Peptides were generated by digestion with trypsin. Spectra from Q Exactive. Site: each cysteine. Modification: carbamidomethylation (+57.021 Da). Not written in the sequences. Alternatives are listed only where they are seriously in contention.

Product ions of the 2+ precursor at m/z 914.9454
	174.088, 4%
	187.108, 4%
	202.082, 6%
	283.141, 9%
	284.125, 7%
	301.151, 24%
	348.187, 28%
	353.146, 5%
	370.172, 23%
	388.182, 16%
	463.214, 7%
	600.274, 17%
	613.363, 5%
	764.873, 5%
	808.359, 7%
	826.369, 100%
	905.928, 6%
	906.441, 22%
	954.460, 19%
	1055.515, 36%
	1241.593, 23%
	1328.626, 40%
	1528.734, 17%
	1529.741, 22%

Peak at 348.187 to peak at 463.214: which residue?
Subtraction gives 115.027, which matches the residue mass of aspartate (D) (115.027).

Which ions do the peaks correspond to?
348.19	y4
463.21	y5
600.27	y6
826.37	y8
954.46	y9
1055.52	y10
1241.59	y11
1328.63	y12
1528.73	y14
764.87	y14++
202.08	b2
301.15	b3
388.18	b4
808.36	y8-H2O
283.14	b3-H2O
284.13	b3-NH3
370.17	b4-H2O
174.09	a2
906.44	p-NH3++
187.11	int SV
1529.74	y14 13C

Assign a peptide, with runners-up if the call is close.
1) NSVSLSWTKPEHDGGSK: 0.99

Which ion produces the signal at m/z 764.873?
m/z 764.873 corresponds to y14++, i.e. the last 14 residues (SLSWTKPEHDGGSK), charge 2+.

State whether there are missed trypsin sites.
Missed sites: 0.

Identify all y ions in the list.
y4, y5, y6, y8, y9, y10, y11, y12 and y14.